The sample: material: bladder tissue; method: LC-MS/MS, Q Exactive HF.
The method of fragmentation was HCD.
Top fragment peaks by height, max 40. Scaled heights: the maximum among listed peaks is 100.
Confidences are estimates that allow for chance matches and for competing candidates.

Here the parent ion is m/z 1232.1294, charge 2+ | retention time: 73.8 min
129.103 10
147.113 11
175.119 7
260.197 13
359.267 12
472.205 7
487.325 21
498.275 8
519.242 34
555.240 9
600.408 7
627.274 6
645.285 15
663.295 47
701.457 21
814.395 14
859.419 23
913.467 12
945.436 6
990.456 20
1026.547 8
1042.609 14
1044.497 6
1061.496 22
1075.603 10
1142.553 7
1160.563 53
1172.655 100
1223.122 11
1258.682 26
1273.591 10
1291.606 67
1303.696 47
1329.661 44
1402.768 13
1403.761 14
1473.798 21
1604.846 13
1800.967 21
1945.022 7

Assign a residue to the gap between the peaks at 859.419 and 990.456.
The observed gap, 131.037, agrees with the residue mass of methionine (M), 131.040.

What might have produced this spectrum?
  KSTSDGSPVMAVMPGTTDTIQVLK - 99%

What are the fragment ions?
147.113 y1
260.197 y2
359.267 y3
487.325 y4
600.408 y5
701.457 y6
1075.603 y10
1172.655 y11
1303.696 y12
1402.768 y13
1473.798 y14
1604.846 y15
1800.967 y17
1945.022 y19
519.242 b5
663.295 b7
859.419 b9
990.456 b10
1061.496 b11
1160.563 b12
1291.606 b13
129.103 y1-H2O
645.285 b7-H2O
1142.553 b12-H2O
1273.591 b13-H2O
1044.497 b21-NH3++
1223.122 precursor-H2O++
472.205 internal PGTTD
498.275 internal PVMAV
1403.761 y13 M+1

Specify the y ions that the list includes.
y1, y2, y3, y4, y5, y6, y10, y11, y12, y13, y14, y15, y17 and y19.